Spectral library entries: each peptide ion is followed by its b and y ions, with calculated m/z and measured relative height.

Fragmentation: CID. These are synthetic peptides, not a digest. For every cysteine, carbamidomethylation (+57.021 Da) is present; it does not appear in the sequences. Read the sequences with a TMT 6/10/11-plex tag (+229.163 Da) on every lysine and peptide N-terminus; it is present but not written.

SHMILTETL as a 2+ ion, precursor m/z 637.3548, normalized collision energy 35
-----
233.150|60 <y_2>
349.696|30 <b_4 2+>
362.192|20 <y_3>
406.239|110 <b_5 2+>
454.261|20 <b_2>
456.762|100 <b_6 2+>
463.240|40 <y_4>
479.257|20 <y_8 2+>
521.284|549 <b_7 2+>
571.807|999 <b_8 2+>
576.324|80 <y_5>
585.302|70 <b_3>
689.408|20 <y_6>
698.386|200 <b_4>
811.470|250 <b_5>
912.517|110 <b_6>
1041.560|90 <b_7>
-----

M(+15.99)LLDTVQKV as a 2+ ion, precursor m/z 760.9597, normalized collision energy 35
-----
377.206|140 <b_1>
475.344|150 <y_2>
490.290|80 <b_2>
603.374|360 <b_3>
702.471|649 <y_4>
718.401|470 <b_4>
803.519|999 <y_5>
819.448|60 <b_5>
918.517|380 <b_6>
1031.630|190 <y_7>
1046.575|70 <b_7>
1144.714|200 <y_8>
-----

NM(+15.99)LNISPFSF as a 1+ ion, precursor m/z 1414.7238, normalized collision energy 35
-----
491.249|51 <b_2>
497.239|25 <y_4>
584.271|25 <y_5>
604.333|114 <b_3>
718.376|329 <b_4>
831.460|708 <b_5>
918.492|999 <b_6>
1015.544|13 <b_7>
1071.518|25 <y_9>
1162.613|303 <b_8>
1249.645|379 <b_9>
-----